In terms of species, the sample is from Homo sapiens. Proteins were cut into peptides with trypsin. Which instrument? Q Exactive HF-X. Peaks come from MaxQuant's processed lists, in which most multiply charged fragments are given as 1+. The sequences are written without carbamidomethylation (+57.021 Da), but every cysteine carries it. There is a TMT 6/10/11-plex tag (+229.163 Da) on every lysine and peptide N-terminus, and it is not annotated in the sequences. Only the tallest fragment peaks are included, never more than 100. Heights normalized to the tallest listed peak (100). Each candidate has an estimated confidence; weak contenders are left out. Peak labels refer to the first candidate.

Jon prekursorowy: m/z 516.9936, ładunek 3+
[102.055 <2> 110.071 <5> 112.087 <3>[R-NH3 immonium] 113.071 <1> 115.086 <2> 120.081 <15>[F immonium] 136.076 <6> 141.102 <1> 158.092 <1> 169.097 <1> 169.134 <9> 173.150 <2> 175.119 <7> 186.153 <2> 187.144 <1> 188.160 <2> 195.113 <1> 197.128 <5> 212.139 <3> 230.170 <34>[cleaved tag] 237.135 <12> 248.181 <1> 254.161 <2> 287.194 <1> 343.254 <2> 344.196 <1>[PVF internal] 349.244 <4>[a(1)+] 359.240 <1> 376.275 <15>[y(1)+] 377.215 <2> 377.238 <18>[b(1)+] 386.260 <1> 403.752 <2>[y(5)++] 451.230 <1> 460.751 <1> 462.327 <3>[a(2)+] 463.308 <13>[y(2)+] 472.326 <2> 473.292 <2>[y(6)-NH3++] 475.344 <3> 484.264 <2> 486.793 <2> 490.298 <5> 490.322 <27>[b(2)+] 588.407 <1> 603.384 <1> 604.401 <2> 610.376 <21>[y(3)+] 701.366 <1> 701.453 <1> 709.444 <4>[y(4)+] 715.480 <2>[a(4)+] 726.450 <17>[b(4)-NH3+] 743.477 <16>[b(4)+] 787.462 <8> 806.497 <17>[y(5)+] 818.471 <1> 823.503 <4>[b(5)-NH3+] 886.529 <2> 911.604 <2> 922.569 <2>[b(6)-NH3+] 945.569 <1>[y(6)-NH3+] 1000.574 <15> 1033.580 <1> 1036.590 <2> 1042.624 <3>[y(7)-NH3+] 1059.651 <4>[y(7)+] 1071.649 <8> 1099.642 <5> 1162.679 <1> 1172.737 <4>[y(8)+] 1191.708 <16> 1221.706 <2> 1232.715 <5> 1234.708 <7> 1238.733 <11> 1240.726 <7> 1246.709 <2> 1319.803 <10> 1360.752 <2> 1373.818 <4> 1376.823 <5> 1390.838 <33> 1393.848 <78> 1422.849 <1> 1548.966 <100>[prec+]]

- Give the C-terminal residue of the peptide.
  The residue is lysine (K).

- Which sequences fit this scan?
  {"FLPRPVFSK": "almost certain, 99%"}

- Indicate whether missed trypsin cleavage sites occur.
  No.

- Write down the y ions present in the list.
  y1, y2, y3, y4, y5, y7 and y8.